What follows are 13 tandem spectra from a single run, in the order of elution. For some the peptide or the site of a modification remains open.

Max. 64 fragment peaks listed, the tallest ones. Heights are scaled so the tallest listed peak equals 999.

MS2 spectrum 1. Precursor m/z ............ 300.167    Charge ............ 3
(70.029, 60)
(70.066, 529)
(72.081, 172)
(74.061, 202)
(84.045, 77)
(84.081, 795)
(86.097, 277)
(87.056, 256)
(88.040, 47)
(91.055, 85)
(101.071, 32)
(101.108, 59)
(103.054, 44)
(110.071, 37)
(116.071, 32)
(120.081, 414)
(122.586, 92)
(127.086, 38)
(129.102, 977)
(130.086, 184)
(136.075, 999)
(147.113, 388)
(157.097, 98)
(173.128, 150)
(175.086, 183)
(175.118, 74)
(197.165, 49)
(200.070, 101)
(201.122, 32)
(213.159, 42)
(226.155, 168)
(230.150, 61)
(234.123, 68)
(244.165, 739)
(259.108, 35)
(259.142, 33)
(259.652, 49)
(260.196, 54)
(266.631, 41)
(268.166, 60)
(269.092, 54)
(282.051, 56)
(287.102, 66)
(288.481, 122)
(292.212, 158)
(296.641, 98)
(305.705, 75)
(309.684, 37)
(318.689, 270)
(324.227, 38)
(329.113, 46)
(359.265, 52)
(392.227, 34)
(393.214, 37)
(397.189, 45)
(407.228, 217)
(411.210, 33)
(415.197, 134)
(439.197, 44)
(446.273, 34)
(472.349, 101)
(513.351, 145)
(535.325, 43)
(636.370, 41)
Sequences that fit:
  NFTKYPK as its M+1 isotope 98%
Fragment assignments: 70.066 is imm(P); 74.061 is y1²⁺; 84.081 is imm(K-NH3); 87.056 is a1; 101.108 is imm(K); 120.081 is imm(F); 122.586 is y2²⁺; 129.102 is y1-H2O; 130.086 is y1-NH3; 136.075 is imm(Y); 147.113 is y1; 226.155 is y2-H2O; 230.150 is int(TK); 234.123 is a2; 244.165 is y2; 259.652 is y4-NH3²⁺; 268.166 is y4²⁺; 309.684 is y5-H2O²⁺; 318.689 is y5²⁺; 392.227 is y6²⁺; 393.214 is int(TKY); 407.228 is y3; 535.325 is y4; 636.370 is y5

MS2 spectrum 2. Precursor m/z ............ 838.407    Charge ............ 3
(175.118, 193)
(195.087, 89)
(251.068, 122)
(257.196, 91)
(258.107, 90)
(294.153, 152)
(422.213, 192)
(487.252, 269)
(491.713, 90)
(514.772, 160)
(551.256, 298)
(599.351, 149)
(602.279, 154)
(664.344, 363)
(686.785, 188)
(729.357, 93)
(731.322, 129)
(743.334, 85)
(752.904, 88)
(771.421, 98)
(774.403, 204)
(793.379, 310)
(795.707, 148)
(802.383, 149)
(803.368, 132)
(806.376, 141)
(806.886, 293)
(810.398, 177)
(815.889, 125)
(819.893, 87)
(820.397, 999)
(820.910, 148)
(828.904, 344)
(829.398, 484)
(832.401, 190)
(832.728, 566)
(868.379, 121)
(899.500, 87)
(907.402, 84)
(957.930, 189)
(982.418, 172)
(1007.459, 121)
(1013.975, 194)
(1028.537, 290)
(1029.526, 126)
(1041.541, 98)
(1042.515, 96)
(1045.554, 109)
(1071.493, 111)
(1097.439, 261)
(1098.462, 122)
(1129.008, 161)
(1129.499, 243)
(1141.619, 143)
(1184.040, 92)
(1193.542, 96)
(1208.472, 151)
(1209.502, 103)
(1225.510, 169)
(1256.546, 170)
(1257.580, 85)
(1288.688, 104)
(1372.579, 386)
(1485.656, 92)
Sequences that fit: unassigned

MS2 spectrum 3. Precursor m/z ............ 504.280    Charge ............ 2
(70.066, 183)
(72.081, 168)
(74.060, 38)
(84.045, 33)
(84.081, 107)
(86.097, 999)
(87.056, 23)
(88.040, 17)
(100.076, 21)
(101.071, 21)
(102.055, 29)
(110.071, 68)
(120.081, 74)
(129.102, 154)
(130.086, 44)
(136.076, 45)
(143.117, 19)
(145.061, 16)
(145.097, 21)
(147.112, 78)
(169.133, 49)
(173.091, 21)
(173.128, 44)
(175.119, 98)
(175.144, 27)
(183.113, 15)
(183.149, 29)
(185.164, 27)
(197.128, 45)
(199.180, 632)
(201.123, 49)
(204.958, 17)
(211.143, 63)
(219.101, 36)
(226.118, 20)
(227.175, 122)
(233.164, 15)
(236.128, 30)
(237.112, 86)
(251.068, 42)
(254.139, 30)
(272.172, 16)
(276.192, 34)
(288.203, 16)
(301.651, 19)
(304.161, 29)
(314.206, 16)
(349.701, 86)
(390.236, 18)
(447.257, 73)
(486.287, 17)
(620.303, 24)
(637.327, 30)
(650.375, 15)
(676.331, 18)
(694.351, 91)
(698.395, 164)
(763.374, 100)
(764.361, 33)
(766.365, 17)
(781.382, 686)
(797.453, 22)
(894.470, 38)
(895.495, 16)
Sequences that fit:
  LLSSFD(cam)LR 70%
  IIGYWVEK 5%
More than one peptide fits the precursor and some of the fragments.
Fragment assignments under the best match: 86.097 is imm(L/I); 120.081 is imm(F); 173.128 is int(LS-CO); 175.119 is y1; 183.113 is int(LS-H2O); 199.180 is a2; 201.123 is int(LS); 227.175 is b2; 288.203 is y2; 304.161 is y4²⁺; 314.206 is b3; 694.351 is y5; 763.374 is y6-H2O; 764.361 is y6-NH3; 781.382 is y6; 894.470 is y7

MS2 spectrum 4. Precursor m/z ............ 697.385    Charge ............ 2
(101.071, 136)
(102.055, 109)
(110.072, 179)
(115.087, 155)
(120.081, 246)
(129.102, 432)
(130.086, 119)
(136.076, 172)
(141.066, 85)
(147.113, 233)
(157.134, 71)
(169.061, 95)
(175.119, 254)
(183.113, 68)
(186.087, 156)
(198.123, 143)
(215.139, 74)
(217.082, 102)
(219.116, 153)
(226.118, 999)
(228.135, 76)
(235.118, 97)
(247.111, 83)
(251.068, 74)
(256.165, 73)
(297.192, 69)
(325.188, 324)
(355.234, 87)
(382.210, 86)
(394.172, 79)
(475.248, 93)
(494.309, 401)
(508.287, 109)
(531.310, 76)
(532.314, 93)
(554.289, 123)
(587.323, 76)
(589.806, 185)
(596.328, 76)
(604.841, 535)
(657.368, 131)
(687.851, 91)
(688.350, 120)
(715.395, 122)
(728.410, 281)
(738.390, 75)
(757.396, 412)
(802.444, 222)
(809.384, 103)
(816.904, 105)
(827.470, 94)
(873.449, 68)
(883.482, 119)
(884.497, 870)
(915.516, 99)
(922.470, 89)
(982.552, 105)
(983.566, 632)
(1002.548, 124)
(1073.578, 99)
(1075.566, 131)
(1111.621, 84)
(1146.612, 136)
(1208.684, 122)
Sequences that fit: no reliable match

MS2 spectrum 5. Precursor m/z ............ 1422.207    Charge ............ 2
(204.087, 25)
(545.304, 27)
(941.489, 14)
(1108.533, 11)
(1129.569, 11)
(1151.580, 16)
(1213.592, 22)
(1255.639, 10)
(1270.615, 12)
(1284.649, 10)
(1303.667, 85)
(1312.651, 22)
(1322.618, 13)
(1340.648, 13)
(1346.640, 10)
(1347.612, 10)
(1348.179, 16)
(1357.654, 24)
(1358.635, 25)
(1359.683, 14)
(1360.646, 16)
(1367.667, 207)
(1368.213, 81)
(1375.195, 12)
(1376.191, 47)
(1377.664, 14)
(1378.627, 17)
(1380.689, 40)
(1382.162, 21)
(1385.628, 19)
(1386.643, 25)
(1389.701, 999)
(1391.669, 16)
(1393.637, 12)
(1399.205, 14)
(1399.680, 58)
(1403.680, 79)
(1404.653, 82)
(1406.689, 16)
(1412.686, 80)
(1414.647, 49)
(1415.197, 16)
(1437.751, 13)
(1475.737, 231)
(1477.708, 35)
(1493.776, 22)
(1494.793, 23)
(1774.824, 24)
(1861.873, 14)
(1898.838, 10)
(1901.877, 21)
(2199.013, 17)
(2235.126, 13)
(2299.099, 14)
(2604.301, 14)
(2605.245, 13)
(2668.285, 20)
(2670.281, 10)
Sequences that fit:
  M(ox)APTPIPTRSPSDSSTASTPVAEQIER as its M+1 isotope 90%
Fragment assignments: 545.304 is y4; 941.489 is y8; 1108.533 is y21²⁺; 1129.569 is y10; 1213.592 is b24²⁺; 1255.639 is y24-NH3²⁺; 1284.649 is y12-NH3; 1303.667 is y25-H2O²⁺; 1312.651 is y25²⁺; 1348.179 is y26²⁺; 1367.667 is b13; 1389.701 is p-CH4SO²⁺; 1412.686 is p-H2O²⁺; 1475.737 is y14; 1774.824 is y17; 1861.873 is y18; 1901.877 is b19; 2199.013 is y21-NH3; 2668.285 is b26

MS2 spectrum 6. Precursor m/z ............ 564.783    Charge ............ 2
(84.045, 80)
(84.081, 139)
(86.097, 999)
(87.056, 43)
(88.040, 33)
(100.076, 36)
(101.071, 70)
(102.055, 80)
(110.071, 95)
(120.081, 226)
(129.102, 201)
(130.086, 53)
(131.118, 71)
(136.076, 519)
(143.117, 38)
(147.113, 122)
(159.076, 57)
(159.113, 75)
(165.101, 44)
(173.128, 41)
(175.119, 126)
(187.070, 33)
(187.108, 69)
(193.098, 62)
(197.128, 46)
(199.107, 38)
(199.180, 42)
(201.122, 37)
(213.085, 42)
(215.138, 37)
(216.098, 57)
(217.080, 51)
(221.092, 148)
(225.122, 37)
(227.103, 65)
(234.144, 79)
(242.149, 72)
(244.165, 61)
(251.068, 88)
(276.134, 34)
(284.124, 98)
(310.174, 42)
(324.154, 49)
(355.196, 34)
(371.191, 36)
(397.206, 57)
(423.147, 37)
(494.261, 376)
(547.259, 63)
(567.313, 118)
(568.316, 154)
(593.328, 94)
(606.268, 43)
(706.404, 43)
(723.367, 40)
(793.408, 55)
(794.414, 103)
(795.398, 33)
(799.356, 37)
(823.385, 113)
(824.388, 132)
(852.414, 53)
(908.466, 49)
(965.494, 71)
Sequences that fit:
  YGSDIVP(ox)FSK 55%
Fragment assignments: 84.081 is imm(K-NH3); 86.097 is imm(L/I); 88.040 is imm(D); 120.081 is imm(F); 129.102 is y1-H2O; 130.086 is y1-NH3; 136.076 is imm(Y); 147.113 is y1; 193.098 is a2; 221.092 is b2; 234.144 is y2; 423.147 is b4; 494.261 is y4; 593.328 is y5; 706.404 is y6; 908.466 is y8; 965.494 is y9

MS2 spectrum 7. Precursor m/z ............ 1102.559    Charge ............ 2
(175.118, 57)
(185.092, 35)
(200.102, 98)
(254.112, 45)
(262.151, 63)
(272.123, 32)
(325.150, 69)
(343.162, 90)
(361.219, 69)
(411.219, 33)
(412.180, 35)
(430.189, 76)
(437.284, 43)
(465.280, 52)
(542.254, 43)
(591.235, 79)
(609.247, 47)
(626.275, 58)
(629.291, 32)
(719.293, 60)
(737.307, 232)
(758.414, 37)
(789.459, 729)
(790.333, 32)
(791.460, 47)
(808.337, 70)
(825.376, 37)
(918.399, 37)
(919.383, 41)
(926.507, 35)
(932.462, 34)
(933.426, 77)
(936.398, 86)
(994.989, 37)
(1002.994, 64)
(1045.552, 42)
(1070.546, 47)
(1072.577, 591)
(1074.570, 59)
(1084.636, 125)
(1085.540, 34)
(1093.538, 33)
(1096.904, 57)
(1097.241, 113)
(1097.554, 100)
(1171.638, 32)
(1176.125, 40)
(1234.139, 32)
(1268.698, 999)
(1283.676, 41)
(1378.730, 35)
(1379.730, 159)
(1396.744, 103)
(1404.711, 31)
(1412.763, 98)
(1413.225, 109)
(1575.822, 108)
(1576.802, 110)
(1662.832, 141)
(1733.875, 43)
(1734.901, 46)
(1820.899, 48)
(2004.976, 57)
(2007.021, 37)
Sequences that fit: no peptide assigned

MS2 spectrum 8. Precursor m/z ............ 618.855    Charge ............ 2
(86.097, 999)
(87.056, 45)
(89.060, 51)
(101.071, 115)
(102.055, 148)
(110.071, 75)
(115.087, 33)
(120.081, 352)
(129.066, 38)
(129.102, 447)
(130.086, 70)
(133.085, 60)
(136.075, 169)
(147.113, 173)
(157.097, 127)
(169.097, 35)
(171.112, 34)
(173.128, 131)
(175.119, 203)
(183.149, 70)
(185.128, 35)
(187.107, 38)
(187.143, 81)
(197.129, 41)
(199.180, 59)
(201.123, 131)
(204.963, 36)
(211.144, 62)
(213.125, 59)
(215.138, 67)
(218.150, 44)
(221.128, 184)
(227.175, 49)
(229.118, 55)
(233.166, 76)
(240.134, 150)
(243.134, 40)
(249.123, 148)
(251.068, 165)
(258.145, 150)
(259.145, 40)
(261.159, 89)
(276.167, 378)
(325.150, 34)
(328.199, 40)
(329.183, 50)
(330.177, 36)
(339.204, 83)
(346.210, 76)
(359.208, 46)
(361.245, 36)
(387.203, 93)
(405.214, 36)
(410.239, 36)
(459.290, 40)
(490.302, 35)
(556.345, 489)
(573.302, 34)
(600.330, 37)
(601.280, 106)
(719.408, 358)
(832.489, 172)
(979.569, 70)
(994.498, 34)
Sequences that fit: unidentified

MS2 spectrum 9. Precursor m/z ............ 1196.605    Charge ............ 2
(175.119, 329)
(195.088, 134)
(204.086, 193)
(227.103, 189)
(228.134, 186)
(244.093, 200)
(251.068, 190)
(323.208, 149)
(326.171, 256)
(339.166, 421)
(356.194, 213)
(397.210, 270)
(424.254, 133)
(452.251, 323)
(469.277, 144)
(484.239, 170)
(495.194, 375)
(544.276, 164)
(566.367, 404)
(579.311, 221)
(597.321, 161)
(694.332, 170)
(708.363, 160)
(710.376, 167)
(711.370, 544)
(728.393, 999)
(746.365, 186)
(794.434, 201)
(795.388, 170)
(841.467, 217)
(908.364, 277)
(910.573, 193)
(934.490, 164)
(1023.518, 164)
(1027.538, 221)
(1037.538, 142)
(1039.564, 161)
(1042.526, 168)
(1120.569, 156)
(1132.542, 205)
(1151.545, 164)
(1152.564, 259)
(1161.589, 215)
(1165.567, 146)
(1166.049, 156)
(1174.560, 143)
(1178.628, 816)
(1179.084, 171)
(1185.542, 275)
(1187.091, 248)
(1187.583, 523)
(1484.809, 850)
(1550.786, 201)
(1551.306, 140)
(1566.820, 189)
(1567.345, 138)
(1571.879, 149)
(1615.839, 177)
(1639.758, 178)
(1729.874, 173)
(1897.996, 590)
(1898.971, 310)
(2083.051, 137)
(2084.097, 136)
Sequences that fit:
  HGN(deam)GQPANMPEYNAPALLELVR 80%
Fragment assignments: 175.119 is y1; 195.088 is b2; 495.194 is b5; 908.364 is b9; 910.573 is y8; 1187.583 is p-H2O²⁺; 1484.809 is y13; 1615.839 is y14; 1729.874 is y15; 1897.996 is y17; 2083.051 is y19

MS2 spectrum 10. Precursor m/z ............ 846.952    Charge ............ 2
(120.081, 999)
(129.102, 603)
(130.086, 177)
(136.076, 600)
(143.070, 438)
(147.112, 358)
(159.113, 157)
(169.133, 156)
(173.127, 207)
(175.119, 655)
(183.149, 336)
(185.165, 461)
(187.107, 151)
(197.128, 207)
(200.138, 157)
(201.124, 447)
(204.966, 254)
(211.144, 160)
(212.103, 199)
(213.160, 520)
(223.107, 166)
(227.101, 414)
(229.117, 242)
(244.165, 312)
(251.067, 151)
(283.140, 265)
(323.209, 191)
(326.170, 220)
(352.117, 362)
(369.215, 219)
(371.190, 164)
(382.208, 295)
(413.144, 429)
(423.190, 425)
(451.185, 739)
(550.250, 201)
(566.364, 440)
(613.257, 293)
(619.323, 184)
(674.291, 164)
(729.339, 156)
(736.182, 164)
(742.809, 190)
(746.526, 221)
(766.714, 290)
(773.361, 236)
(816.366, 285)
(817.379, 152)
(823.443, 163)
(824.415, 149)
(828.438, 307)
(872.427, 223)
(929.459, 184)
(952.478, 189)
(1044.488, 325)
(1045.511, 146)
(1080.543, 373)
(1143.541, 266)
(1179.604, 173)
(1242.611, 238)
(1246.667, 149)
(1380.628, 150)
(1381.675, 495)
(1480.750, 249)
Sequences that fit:
  VIVSDVQESFIW(ox)VR 70%
Fragment assignments: 120.081 is imm(F); 175.119 is y1; 185.165 is a2; 213.160 is b2; 823.443 is y6; 952.478 is y7; 1080.543 is y8; 1179.604 is y9; 1381.675 is y11; 1480.750 is y12

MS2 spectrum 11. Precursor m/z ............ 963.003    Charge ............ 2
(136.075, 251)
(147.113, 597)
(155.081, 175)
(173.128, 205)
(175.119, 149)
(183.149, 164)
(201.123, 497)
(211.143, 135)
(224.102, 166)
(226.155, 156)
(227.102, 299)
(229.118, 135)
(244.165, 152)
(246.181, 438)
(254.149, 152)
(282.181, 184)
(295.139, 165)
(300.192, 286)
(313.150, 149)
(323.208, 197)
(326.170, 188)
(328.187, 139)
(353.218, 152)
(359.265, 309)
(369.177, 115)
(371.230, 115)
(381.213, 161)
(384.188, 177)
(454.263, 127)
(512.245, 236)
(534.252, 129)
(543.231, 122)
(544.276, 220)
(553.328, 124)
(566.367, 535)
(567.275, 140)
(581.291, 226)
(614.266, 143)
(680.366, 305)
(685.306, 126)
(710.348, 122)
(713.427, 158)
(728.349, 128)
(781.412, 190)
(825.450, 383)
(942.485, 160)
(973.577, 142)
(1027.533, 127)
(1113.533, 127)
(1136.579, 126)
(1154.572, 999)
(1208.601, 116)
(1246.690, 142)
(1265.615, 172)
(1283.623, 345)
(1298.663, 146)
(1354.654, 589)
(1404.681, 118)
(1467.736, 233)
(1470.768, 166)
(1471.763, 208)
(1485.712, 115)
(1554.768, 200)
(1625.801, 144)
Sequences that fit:
  SLVASLAEP(ox)DFVVTDFAK 50%
Fragment assignments: 147.113 is y1; 173.128 is a2; 201.123 is b2; 282.181 is b3-H2O; 300.192 is b3; 353.218 is b4-H2O; 371.230 is b4; 581.291 is y5; 680.366 is y6; 1154.572 is y10; 1265.615 is y11-H2O; 1283.623 is y11; 1354.654 is y12; 1467.736 is y13; 1554.768 is y14; 1625.801 is y15

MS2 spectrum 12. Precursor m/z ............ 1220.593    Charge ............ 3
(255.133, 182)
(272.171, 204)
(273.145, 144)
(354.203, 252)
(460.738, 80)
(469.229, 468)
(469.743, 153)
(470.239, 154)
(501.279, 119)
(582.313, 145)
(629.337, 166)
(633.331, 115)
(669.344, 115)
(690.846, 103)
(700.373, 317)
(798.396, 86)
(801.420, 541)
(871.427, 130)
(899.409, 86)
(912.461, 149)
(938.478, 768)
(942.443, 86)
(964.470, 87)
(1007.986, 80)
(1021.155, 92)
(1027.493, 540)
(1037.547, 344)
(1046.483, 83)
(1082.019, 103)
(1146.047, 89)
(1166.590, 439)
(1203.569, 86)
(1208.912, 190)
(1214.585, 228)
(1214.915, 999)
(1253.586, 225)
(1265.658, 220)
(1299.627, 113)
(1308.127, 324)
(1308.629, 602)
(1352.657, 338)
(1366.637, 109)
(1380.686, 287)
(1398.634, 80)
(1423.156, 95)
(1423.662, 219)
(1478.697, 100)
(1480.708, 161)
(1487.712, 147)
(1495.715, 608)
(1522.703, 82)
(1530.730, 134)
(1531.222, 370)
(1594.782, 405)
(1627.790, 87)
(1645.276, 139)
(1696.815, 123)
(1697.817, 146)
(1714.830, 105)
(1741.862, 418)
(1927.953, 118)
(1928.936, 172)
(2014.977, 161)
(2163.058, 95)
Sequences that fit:
  YTFESDKGLYQLTINSVTTDDDAEYTVVARNK as its M+3 isotope 45%
  YTFESDKGLYQLTIN(deam)SVTTDDDAEYTVVARNK as its M+2 isotope 10%
The 1 Da shift has two readings: isotope or deamidation.
Fragment assignments under the best match: 633.331 is y11²⁺; 690.846 is y12²⁺; 1265.658 is y11; 1380.686 is y12; 1478.697 is y13-NH3; 1495.715 is y13; 1697.817 is y15

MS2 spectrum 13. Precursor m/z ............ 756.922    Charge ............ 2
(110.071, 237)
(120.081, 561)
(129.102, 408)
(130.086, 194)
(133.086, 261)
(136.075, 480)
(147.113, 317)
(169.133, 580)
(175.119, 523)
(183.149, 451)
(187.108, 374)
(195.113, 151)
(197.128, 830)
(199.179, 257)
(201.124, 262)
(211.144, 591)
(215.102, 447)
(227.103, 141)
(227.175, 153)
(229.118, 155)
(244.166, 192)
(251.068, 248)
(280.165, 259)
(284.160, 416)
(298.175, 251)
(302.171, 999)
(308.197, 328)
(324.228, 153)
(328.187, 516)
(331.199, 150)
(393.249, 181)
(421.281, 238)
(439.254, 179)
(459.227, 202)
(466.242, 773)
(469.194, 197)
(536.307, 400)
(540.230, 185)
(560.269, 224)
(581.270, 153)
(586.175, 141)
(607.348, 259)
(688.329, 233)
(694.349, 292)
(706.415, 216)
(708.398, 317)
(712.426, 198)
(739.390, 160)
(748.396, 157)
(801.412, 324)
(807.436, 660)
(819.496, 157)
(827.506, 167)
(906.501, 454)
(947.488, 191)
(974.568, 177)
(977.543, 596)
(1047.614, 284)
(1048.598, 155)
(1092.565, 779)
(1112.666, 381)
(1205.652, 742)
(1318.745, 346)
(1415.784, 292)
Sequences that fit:
  PPLLDAVLIDYQR 99%
Fragment assignments: 136.075 is imm(Y); 175.119 is y1; 195.113 is b2; 308.197 is b3; 324.228 is int(PLL); 421.281 is b4; 439.254 is int(PLLD); 466.242 is y3; 536.307 is b5; 581.270 is y4; 607.348 is b6; 694.349 is y5; 706.415 is b7; 708.398 is y12²⁺; 807.436 is y6; 819.496 is b8; 906.501 is y7; 977.543 is y8; 1047.614 is b10; 1092.565 is y9; 1205.652 is y10; 1318.745 is y11; 1415.784 is y12

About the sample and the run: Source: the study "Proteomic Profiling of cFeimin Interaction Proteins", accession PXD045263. Species sampled: Homo sapiens. Conditions of this sample: strain: HSkMC; material: skeletal muscle cells; genotype: overexpression of Flag-tagged cFeimin; treatment: adenoviral infection; bait Flag-cFeimin; time: 48 h differentiation; extract: anti-Flag (DYKDDDK) agarose pull-down; fraction: gel region 75-150 kDa. Cleavage enzyme: trypsin. Precursors were fragmented using HCD; instrument: Orbitrap Fusion.